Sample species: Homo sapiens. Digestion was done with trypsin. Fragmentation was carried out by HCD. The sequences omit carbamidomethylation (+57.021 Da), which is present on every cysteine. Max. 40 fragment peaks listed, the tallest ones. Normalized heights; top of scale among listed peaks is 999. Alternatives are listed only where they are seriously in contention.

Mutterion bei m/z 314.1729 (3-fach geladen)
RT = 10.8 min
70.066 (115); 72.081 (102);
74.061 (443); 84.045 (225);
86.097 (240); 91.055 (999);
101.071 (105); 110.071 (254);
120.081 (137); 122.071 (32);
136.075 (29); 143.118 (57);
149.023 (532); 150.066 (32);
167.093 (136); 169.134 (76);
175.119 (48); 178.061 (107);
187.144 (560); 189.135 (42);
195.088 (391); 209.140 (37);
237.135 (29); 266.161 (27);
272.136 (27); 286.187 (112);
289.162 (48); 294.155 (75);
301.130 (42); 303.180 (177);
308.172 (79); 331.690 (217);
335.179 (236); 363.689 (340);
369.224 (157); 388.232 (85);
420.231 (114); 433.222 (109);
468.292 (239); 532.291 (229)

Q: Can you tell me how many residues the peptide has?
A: The peptide is 8 residues long.

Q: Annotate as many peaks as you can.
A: y1 +R[Methyl] (189.135); y2 +P (286.187); y3 +M[Oxidation] (433.222); y4 +V (532.291); y5++ +H (335.179); y6++ +G (363.689); y7++ +L (420.231); y3-CH4SO (369.224); y4-CH4SO (468.292); y5-CH4SO++ (303.180); y6-CH4SO++ (331.690); y7-CH4SO++ (388.232); a1 (74.061); a2 (187.144); precursor-H2O+++ (308.172); internal GH-CO (167.093); internal GH (195.088); internal HV-CO (209.140); internal HV (237.135); internal GHV (294.155); imm P (70.066); imm V (72.081); imm L/I (86.097); imm H (110.071)

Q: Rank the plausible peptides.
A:
1) TLGHVM[Oxidation]PR[Methyl] (prob. 99%)

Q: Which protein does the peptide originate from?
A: 5'-3' exoribonuclease 2 (XRN2, Q9H0D6), residues 817 to 824.

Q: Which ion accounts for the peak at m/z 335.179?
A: Ion: y5++. m/z: 335.179. Corresponds to the last 5 residues (HVMPR), charge 2+.